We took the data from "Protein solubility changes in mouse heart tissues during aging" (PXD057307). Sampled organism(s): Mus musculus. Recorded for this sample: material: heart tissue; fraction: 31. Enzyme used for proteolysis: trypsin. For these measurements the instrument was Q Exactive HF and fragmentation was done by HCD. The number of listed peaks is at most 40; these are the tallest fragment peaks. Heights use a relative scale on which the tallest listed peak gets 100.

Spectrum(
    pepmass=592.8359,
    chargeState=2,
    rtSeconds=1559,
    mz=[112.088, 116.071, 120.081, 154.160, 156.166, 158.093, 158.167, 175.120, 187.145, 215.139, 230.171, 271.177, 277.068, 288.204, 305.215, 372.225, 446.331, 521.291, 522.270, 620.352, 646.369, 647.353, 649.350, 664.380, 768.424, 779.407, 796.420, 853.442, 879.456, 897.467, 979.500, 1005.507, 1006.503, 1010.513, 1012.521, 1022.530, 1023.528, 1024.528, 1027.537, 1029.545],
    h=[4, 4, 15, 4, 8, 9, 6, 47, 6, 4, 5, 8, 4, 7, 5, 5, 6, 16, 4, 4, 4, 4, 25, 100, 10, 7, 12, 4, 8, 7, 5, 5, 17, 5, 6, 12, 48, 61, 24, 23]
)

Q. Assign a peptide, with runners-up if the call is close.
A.
- [TMTpro]-TDAGFTLR [99%]

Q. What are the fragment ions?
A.
m/z 112.09: imm. R-17
m/z 120.08: imm. F
m/z 158.09: y_1-17
m/z 175.12: y_1
m/z 187.15: internal TL-28
m/z 215.14: internal TL
m/z 271.18: y_2-17
m/z 288.20: y_2
m/z 305.22: tag ion
m/z 372.23: y_3-17
m/z 521.29: b_2
m/z 646.37: y_6-18
m/z 647.35: y_6-17
m/z 649.35: b_4
m/z 664.38: y_6
m/z 768.42: a_5
m/z 779.41: y_7
m/z 796.42: b_5
m/z 879.46: b_6-18
m/z 897.47: b_6

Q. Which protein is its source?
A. Vinculin (Vcl, Q64727), residues 1050 to 1057.

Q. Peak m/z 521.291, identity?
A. The m/z 521.291 peak is b_2, meaning the first 2 residues (TD), charge 1+.

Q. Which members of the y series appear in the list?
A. y1, y2, y6 and y7.